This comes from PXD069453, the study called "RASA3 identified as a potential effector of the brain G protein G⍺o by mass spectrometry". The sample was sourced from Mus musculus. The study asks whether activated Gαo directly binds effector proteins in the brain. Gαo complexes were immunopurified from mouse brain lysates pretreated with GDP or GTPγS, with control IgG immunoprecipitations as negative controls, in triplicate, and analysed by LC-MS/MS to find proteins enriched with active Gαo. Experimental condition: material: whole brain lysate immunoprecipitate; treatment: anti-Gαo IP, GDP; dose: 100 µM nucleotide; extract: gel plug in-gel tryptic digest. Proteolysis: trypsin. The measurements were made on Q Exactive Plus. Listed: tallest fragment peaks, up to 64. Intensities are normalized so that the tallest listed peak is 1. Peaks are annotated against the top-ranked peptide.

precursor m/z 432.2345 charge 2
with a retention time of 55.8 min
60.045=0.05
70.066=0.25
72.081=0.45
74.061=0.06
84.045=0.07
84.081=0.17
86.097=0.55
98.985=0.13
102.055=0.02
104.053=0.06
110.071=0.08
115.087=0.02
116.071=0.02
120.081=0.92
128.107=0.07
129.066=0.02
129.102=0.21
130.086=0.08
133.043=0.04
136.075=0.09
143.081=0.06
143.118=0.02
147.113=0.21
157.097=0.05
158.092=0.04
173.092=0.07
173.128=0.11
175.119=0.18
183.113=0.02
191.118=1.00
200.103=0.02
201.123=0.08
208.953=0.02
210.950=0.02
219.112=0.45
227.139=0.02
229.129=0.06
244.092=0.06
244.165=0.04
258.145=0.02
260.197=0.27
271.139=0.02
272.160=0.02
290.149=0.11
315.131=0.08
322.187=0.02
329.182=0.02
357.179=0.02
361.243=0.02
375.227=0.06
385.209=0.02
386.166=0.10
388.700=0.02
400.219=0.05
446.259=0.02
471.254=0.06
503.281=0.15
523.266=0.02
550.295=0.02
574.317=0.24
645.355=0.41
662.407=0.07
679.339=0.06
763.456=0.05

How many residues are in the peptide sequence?
9 amino acid residues.

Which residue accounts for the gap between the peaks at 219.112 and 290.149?
The residue matching the gap of 71.037 is alanine (A), residue mass 71.037.

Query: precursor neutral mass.
862.454 Da; that is (m/z − 1.00728) times 2.

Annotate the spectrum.
a(2)+ (191.12), imm F (120.08), imm L/I (86.10), b(2)+ (219.11), y(7)+ (645.36), y(2)+ (260.20), y(6)+ (574.32), y(1)+ (147.11), y(1)-H2O+ (129.10), imm K-NH3 (84.08), y(5)+ (503.28), b(3)+ (290.15), internal-AGAD (315.13), y(1)-NH3+ (130.09), y(3)+ (375.23), internal-AA (143.08), internal-GAD (244.09), internal-AG (129.07), internal-AAG (200.10), internal-AA-CO (115.09), internal-AAGA (271.14), y(4)+ (446.26), internal-GADI (357.18)

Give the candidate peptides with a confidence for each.
#1 AFAAGADIK	0.99

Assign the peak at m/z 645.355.
Identity of m/z 645.355: y(7)+ - the last 7 residues (AAGADIK), charge 1+.